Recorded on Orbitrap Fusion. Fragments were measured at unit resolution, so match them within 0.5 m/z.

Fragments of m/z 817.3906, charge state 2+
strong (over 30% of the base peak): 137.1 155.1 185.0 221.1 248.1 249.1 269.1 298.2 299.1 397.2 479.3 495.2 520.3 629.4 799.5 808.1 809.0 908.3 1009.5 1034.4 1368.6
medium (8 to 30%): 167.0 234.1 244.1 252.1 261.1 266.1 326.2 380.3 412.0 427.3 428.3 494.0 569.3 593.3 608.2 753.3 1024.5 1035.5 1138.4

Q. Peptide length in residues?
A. The peptide has 14 residues.

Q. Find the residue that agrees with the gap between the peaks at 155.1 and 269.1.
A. The gap equals 114.0 and corresponds to asparagine (N), which has a residue mass of 114.0.

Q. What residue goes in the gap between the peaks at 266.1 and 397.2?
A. The peaks are 131.1 apart, matching methionine (M) with residue mass 131.0.

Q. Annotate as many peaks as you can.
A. 155.1 y1, 269.1 y2, 479.3 y4, 593.3 y5, 908.3 y8, 1009.5 y9, 1368.6 y12, 753.3 y13^2, 266.1 b2, 397.2 b3, 137.1 y1-18, 252.1 y2-17, 248.1 b2-18, 249.1 b2-17, 494.0 b4-18, 495.2 b4-17, 608.2 b5-17, 1024.5 b9-17, 1138.4 b10-17, 569.3 b10-18^2, 808.1 precursor-18^2

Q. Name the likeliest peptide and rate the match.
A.
1) QHMDITGEENPLNK[Label:13C(6)15N(2)] (99%)

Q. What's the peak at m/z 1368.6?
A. m/z 1368.6: y12, the last 12 residues (MDITGEENPLNK), charge 1+.

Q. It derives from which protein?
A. Aminopeptidase B (RNPEP, Q9H4A4), residues 381 to 394.

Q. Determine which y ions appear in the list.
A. y1, y2, y4, y5, y8, y9, y12 and y13.